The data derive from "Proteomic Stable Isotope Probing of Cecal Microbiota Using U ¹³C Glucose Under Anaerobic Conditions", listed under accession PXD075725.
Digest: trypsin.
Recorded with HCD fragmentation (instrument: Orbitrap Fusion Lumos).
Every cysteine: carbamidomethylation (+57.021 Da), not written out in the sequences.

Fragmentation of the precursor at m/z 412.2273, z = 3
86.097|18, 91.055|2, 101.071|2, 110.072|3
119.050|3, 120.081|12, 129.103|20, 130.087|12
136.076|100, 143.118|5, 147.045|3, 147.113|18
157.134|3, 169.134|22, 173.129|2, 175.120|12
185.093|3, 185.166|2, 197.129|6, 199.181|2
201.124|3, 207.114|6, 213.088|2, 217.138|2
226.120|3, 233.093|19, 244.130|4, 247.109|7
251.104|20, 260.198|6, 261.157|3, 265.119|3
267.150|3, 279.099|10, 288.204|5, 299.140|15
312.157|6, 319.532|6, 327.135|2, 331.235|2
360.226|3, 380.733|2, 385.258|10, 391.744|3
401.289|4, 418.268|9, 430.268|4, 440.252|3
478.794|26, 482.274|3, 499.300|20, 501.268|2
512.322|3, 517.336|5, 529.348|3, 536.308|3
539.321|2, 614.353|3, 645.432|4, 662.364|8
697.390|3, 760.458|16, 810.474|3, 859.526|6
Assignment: YDPVDKVSAIK
Confidence: 99%
Close rivals: none close
Backbone bonds with an ion: 10 of 10; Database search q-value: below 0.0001; Stretches of unproven order: none
Fragment assignments: 147.113 y1 +K, 260.198 y2 +I, 331.235 y3 +A, 418.268 y4 +S, 517.336 y5 +V, 645.432 y6 +K, 760.458 y7 +D, 380.733 y7 2+, 859.526 y8 +V, 430.268 y8 2+, 478.794 y9 2+ +P, 319.532 y9 3+, 536.308 y10 2+ +D, 279.099 b2 +YD, 129.103 y1-H2O, 130.087 y1-NH3, 201.124 y4-NH3 2+, 251.104 a2, 169.134 int(PV-CO), 185.093 int(DP-CO), 197.129 int(PV), 213.088 int(DP), 244.130 int(DK), 312.157 int(DPV), 440.252 int(PVDK), 539.321 int(PVDKV), 86.097 imm L/I, 136.076 imm Y